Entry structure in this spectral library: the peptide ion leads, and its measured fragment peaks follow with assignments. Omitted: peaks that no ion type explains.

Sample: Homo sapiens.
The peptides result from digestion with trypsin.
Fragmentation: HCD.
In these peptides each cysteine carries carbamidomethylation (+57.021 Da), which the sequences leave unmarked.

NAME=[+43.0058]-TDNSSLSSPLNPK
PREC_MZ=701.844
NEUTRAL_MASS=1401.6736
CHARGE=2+
145.060;862 b1
147.113;2448 y1
202.082;888 NS internal
242.078;893 b2-H2O
244.165;5537 y2
325.186;2673 PLN internal
341.183;729 y3-NH3
358.208;2610 y3
374.132;2705 b3
461.162;2644 b4
530.185;1457 b5-H2O
568.343;6108 y5
655.375;3982 y6
742.411;9999 y7
855.493;5034 y8
942.525;5122 y9
END
Match confidence: high